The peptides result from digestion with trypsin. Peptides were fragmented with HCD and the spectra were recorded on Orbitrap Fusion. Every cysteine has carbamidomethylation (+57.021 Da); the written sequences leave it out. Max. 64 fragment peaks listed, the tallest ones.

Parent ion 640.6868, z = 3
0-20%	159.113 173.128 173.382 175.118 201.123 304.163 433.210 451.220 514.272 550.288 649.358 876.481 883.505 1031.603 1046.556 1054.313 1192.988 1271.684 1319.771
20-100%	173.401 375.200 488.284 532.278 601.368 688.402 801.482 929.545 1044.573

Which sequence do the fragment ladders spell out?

A precursor at m/z 640.6868 with charge 3+ means a neutral mass of 1919.039 Da.

y series, read from the C-terminus, beginning at water plus a proton (19.018):
y1 175.118: +156.100 = R
y2 304.163: +129.045 = E
y3 375.200: +71.037 = A
y4 488.284: +113.084 = L/I
y5 601.368: +113.084 = L/I
y6 688.402: +87.034 = S
y7 801.482: +113.080 = L/I
y8 929.545: +128.063 = Q
y9 1044.573: +115.028 = D
Last y ion to whole peptide (MH+): 875.47 = an open gap

The b-ion series, read from the N-terminus, with a start of 1.007 (one proton):
b? 451.220: +450.213 = an open gap
b? 550.288: +99.068 = V
b? 649.358: +99.070 = V
b? 876.481: +227.123 = a gap that may be A + R, or L/I + N, or Q + V (this step gives no order)

These singly charged ions give only part of the sequence: {450.213}VV{227.123}DQLSLLAER. Mass does not tell L from I, so L stands for either.

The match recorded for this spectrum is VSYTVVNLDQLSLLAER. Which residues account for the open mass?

Gap 450.213 -> VSYT (450.211)
Gap 227.123 -> NL (227.127)
Total: 1919.036 Da calculated, 1919.039 Da from the precursor.

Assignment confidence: 0.99
Peak assignments:
159.113: a2
173.128: TV-CO internal
175.118: y1
201.123: TV internal
304.163: y2
375.200: y3
433.210: b4-H2O
451.220: b4
488.284: y4
514.272: y9-NH3^2+
532.278: b5-H2O
550.288: b5
601.368: y5
649.358: b6
688.402: y6
801.482: y7
876.481: b8
929.545: y8
1044.573: y9